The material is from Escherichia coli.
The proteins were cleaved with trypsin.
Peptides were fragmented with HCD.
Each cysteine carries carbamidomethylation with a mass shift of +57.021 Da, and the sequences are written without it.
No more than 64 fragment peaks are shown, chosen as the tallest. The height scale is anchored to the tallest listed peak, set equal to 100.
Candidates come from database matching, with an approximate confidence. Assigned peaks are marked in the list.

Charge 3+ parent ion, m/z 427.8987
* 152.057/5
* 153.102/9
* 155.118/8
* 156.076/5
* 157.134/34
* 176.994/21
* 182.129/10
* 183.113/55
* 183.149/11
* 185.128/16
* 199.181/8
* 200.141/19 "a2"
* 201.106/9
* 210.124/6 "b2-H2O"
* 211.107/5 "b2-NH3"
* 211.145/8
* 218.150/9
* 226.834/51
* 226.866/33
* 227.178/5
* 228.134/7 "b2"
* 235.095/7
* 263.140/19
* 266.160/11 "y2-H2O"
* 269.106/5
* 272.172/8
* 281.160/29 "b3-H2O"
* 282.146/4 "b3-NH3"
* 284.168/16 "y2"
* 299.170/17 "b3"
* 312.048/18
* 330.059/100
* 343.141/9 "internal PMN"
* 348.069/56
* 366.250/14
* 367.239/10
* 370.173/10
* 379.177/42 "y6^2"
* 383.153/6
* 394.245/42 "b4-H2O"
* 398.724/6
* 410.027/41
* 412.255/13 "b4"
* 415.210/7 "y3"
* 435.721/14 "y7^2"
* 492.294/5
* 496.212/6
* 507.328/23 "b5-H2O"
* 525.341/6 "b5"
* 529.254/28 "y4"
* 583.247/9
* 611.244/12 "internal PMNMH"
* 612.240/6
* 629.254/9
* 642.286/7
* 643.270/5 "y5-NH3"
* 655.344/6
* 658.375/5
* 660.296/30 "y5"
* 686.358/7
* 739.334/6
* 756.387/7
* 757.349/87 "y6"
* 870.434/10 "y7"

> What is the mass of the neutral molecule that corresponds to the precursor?
Mass (neutral) 1280.674 Da, computed as (m/z − 1.00728) × 3.

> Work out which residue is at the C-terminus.
Lysine [K].

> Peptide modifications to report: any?
No, nothing to report.

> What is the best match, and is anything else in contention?
- QVAILPMNMHK	secure

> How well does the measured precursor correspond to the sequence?
Theoretical m/z 427.8984; mass error +0.7 ppm.

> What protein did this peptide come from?
Proline--tRNA ligase (proS, Q8X8W2), residues 475 to 485.

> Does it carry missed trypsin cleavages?
No missed cleavages.

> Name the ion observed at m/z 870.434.
Ion y7 is the peak at m/z 870.434: the last 7 residues (LPMNMHK), charge 1+.